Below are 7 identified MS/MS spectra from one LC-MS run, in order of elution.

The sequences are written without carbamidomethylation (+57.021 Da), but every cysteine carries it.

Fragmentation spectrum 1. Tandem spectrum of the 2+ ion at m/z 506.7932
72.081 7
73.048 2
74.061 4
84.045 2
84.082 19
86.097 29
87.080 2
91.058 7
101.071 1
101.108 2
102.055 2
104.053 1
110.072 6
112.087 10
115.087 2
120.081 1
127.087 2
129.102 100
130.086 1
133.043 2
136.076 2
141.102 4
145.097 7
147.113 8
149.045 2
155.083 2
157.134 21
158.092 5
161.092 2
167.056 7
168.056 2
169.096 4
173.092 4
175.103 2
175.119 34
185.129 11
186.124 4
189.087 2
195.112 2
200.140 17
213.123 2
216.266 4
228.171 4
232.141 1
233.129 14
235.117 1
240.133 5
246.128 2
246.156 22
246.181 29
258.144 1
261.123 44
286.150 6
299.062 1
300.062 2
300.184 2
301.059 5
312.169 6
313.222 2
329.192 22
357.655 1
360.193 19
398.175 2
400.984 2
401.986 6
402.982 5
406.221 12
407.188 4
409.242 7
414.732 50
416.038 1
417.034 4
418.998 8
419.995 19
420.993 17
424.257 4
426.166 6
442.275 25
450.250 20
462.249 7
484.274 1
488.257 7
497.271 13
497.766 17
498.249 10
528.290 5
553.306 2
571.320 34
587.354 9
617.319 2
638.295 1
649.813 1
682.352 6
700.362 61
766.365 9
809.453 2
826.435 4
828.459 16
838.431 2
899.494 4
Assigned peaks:
- 175.119: y1 +R
- 232.141: y2 +G
- 329.192: y3 +P
- 700.362: y6 +EEL
- 828.459: y7 +K
- 414.732: y7^2
- 899.494: y8 +A
- 450.250: y8^2
- 185.129: b2 +LA
- 313.222: b3 +K
- 158.092: y1-17
- 312.169: y3-17
- 682.352: y6-18
- 406.221: y7-17^2
- 424.257: b4-18
- 213.123: b4-17^2
- 157.134: a2
- 84.045: imm. E-18
- 84.082: imm. K-17
- 86.097: imm. L/I
- 101.108: imm. K
- 102.055: imm. E
- 112.087: imm. R-17
Call: LAKEELPGR
Confidence: 99%
Bond coverage: 6 of 8; Measured neutral mass: 1011.572 Da

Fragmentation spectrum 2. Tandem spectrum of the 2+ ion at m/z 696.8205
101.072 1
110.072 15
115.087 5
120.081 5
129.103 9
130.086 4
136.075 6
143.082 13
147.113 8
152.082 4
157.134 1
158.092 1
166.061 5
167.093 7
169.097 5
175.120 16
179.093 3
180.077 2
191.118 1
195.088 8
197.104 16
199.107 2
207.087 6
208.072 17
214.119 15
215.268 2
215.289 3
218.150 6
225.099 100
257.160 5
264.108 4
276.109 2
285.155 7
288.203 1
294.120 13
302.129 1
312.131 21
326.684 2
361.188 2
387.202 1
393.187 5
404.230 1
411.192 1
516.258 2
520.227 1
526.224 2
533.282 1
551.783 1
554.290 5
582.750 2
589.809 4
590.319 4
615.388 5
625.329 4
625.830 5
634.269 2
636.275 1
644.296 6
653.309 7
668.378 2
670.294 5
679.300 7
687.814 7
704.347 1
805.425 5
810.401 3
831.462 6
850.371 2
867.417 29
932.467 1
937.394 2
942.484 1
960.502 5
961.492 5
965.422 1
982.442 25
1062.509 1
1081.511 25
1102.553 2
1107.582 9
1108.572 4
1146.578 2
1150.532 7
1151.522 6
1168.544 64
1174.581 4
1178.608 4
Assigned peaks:
- 175.120: y1 +R
- 288.203: y2 +I
- 533.282: y4 +NM
- 810.401: y6 +NY
- 867.417: y7 +G
- 982.442: y8 +D
- 1081.511: y9 +V
- 1168.544: y10 +S
- 653.309: y11^2 +H
- 225.099: b2 +SH
- 312.131: b3 +S
- 526.224: b5 +VD
- 158.092: y1-17
- 516.258: y4-17
- 965.422: y8-17
- 1150.532: y10-18
- 1151.522: y10-17
- 644.296: y11-18^2
- 207.087: b2-18
- 294.120: b3-18
- 393.187: b4-18
- 197.104: a2
- 687.814: parent-18^2
- 110.072: imm. H
- 136.075: imm. Y
Call: SHSVDGNYNMIR
Confidence: 99%
Bond coverage: 9 of 11; Measured neutral mass: 1391.626 Da
Probable second peptide in the scan: AAAAFETDRQLAK, 2+, precursor 696.37. Ions: b2 143.082, y1 147.113, b3 214.119, y2 218.150, b4 285.155, y9 1107.582, b11 1174.581

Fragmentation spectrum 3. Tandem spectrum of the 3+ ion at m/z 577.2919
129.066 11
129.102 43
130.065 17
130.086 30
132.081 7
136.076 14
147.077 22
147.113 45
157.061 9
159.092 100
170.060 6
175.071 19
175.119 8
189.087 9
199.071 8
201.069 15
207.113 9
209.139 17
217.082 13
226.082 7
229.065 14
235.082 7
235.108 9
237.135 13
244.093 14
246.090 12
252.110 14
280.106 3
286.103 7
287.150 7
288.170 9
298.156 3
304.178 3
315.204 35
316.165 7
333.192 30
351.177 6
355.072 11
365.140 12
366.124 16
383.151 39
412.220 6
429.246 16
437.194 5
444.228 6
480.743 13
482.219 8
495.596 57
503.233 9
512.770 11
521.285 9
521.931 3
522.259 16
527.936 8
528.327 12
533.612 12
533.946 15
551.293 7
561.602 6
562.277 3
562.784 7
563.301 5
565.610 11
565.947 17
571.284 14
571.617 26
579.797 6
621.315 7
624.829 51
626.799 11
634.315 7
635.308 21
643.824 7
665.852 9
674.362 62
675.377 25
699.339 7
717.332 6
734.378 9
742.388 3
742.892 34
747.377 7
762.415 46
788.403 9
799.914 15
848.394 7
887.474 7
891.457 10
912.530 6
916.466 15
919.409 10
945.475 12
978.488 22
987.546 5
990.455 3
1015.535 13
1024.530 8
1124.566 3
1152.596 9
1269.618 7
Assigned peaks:
- 147.113: y1 +K
- 333.192: y2 +W
- 747.377: y6
- 945.475: y8 +PT
- 551.293: y9^2 +R
- 624.829: y10^2 +F
- 674.362: y11^2 +V
- 742.892: y12^2 +H
- 495.596: y12^3
- 799.914: y13^2 +N
- 533.612: y13^3
- 246.090: b2 +MN
- 383.151: b3 +H
- 482.219: b4 +V
- 571.284: b10^2
- 1269.618: b11 +Q
- 635.308: b11^2
- 699.339: b12^2 +Q
- 129.102: y1-18
- 130.086: y1-17
- 316.165: y2-17
- 444.228: y3-17
- 665.852: y11-17^2
- 734.378: y12-17^2
- 229.065: b2-17
- 365.140: b3-18
- 366.124: b3-17
- 562.277: b10-18^2
- 626.799: b11-17^2
- 571.617: parent-17^3
- 189.087: TS internal
- 209.139: HV-28 internal
- 237.135: HV internal
- 252.110: NH internal
- 304.178: FR internal
- 351.177: NHV internal
- 159.092: imm. W
- 533.946: y13^3 iso1
Call: MNHVFRPTSAQQWK
Confidence: 99%
Bond coverage: 11 of 13; Measured neutral mass: 1728.854 Da
Probable second peptide in the scan: SSSESFVNPAK, 2+, precursor 576.78. Ions: b2 175.071, y3 315.204, y4 429.246, y7 762.415, y8 891.457, y9 978.488

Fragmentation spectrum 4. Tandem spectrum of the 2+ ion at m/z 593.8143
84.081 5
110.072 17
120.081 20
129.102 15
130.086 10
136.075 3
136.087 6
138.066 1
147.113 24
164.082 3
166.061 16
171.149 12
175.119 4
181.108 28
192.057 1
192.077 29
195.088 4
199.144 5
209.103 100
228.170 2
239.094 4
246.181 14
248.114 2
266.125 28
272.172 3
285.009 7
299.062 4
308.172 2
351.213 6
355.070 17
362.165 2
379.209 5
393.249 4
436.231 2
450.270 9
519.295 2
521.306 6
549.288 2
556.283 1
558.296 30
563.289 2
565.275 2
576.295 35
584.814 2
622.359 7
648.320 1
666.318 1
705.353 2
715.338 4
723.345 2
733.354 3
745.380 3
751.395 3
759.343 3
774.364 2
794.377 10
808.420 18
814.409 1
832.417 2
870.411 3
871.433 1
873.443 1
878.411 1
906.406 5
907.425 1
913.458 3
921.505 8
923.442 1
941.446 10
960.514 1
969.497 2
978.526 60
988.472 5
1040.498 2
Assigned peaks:
- 147.113: y1 +K
- 246.181: y2 +V
- 393.249: y3 +F
- 450.270: y4 +G
- 521.306: y5 +A
- 622.359: y6 +T
- 751.395: y7 +E
- 808.420: y8 +G
- 921.505: y9 +L
- 978.526: y10 +G
- 558.296: y11^2 +H
- 209.103: b2 +AH
- 266.125: b3 +G
- 379.209: b4 +L
- 436.231: b5 +G
- 565.275: b6 +E
- 666.318: b7 +T
- 794.377: b9 +AG
- 941.446: b10 +F
- 129.102: y1-18
- 130.086: y1-17
- 228.170: y2-18
- 960.514: y10-18
- 549.288: y11-18^2
- 248.114: b3-18
- 923.442: b10-18
- 181.108: a2
- 351.213: a4
- 913.458: a10
- 584.814: parent-18^2
- 195.088: HG internal
- 308.172: HGL internal
- 84.081: imm. K-17
- 110.072: imm. H
- 120.081: imm. F
Call: AHGLGETAGFVK
Confidence: 99%
Bond coverage: 11 of 11; Measured neutral mass: 1185.614 Da

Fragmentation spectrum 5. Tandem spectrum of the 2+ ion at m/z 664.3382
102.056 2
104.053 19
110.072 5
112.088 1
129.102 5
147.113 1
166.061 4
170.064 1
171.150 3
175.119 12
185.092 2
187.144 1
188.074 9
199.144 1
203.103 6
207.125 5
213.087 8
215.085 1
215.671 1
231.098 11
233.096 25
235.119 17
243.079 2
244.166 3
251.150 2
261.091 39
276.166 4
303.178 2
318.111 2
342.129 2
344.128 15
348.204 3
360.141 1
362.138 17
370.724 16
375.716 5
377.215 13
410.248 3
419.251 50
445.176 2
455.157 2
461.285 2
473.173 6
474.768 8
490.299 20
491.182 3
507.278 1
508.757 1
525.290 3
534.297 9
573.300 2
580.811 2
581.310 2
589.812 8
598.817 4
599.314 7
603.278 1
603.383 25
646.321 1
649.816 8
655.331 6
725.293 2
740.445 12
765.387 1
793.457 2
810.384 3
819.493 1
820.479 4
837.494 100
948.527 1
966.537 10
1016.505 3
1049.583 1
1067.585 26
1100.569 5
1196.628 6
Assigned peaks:
- 175.119: y1 +R
- 276.166: y2 +T
- 377.215: y3 +T
- 490.299: y4 +L
- 603.383: y5 +L
- 740.445: y6 +H
- 370.724: y6^2
- 837.494: y7 +P
- 419.251: y7^2
- 966.537: y8 +E
- 1067.585: y9 +T
- 534.297: y9^2
- 1196.628: y10 +E
- 598.817: y10^2
- 261.091: b2 +ME
- 362.138: b3 +T
- 491.182: b4 +E
- 725.293: b6 +PH
- 410.248: y7-18^2
- 948.527: y8-18
- 474.768: y8-18^2
- 1049.583: y9-18
- 525.290: y9-18^2
- 589.812: y10-18^2
- 243.079: b2-18
- 344.128: b3-18
- 473.173: b4-18
- 233.096: a2
- 655.331: parent-18^2
- 185.092: TT-18 internal
- 203.103: TT internal
- 207.125: PH-28 internal
- 213.087: ET-18 internal
- 231.098: ET internal
- 235.119: PH internal
- 251.150: HL internal
- 342.129: ETE-18 internal
- 348.204: PHL internal
- 360.141: ETE internal
- 461.285: PHLL internal
- 102.056: imm. E
- 104.053: imm. M
- 110.072: imm. H
- 112.088: imm. R-17
Call: METEPHLLTTR
Confidence: 99%
Bond coverage: 10 of 10; Measured neutral mass: 1326.662 Da

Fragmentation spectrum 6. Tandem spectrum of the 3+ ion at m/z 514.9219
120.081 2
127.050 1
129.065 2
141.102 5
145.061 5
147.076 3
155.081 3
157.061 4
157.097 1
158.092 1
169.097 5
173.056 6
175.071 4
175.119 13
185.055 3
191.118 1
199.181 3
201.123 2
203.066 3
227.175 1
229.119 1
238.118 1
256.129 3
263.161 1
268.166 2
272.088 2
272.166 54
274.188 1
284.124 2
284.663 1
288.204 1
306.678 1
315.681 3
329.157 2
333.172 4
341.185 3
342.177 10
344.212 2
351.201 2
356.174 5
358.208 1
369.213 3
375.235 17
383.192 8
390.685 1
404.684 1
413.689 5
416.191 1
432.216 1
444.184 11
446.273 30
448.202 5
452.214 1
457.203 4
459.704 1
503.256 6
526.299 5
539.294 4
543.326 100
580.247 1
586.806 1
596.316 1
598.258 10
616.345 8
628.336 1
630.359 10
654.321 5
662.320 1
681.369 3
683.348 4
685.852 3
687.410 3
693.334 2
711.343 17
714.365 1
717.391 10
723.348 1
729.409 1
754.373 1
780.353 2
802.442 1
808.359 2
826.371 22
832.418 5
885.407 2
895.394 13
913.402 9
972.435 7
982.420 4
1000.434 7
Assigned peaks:
- 175.119: y1 +R
- 288.204: y2 +L
- 375.235: y3 +S
- 446.273: y4 +A
- 543.326: y5 +P
- 272.166: y5^2
- 630.359: y6 +S
- 315.681: y6^2
- 717.391: y7 +S
- 832.418: y8 +D
- 628.336: y12^2
- 685.852: y13^2 +D
- 714.365: y14^2 +G
- 173.056: b2 +DG
- 444.184: b4 +DR
- 598.258: b6 +PG
- 711.343: b7 +L
- 356.174: b7^2
- 826.371: b8 +D
- 413.689: b8^2
- 913.402: b9 +S
- 457.203: b9^2
- 1000.434: b10 +S
- 158.092: y1-17
- 358.208: y3-17
- 526.299: y5-17
- 263.161: y5-18^2
- 306.678: y6-18^2
- 580.247: b6-18
- 693.334: b7-18
- 808.359: b8-18
- 404.684: b8-18^2
- 895.394: b9-18
- 448.202: b9-18^2
- 982.420: b10-18
- 145.061: a2
- 416.191: a4
- 683.348: a7
- 885.407: a9
- 972.435: a10
- 141.102: PA-28 internal
- 147.076: SS-28 internal
- 155.081: PG internal
- 157.061: SS-18 internal
- 169.097: PA internal
- 175.071: SS internal
- 185.055: DS-18 internal
- 201.123: SL internal
- 203.066: DS internal
- 229.119: LD internal
- 238.118: SPA-18 internal
- 256.129: SPA internal
- 268.166: PGL internal
- 329.157: GDR internal
- 369.213: PASL internal
- 383.192: PGLD internal
Call: DGDRPGLDSSPASLR
Confidence: 99%
Bond coverage: 13 of 14; Measured neutral mass: 1541.744 Da

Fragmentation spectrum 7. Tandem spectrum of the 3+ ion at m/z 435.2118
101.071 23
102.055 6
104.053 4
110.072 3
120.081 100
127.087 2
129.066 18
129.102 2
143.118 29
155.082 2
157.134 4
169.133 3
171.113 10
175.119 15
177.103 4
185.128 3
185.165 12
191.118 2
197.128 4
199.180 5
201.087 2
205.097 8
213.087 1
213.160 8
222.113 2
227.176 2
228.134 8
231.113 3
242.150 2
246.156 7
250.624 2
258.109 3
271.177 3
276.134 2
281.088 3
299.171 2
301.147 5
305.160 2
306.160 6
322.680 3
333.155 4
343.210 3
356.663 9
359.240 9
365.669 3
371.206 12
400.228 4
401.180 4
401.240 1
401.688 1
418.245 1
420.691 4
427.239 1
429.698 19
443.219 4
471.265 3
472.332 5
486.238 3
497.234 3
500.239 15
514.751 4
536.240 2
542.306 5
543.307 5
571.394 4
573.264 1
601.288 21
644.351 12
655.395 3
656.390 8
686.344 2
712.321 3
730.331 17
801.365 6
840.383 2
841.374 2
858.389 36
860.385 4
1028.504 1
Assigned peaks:
- 175.119: y1 +R
- 306.160: y2 +M
- 443.219: y3 +H
- 222.113: y3^2
- 500.239: y4 +G
- 250.624: y4^2
- 601.288: y5 +T
- 301.147: y5^2
- 730.331: y6 +E
- 365.669: y6^2
- 801.365: y7 +A
- 858.389: y8 +G
- 429.698: y8^2
- 486.238: y9^2 +I
- 514.751: y10^2 +G
- 129.066: b2 +GA
- 276.134: b3 +F
- 333.155: b4 +G
- 712.321: y6-18
- 356.663: y6-18^2
- 840.383: y8-18
- 420.691: y8-18^2
- 101.071: a2
- 305.160: a4
- 143.118: GI-28 internal
- 171.113: GI internal
- 177.103: FG-28 internal
- 201.087: AE internal
- 205.097: FG internal
- 228.134: GIG internal
- 242.150: IGA internal
- 258.109: GAE internal
- 299.171: GIGA internal
- 102.055: imm. E
- 104.053: imm. M
- 110.072: imm. H
- 120.081: imm. F
Call: GAFGIGAETGHMR
Confidence: 99%
Bond coverage: 11 of 12; Measured neutral mass: 1302.614 Da

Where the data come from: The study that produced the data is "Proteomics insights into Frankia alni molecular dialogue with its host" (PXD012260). The sample comes from Frankia alni ACN14a. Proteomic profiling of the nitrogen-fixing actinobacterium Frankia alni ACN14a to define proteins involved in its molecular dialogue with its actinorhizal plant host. Proteins were proteolysed with trypsin. Acquisition instrument: Q Exactive.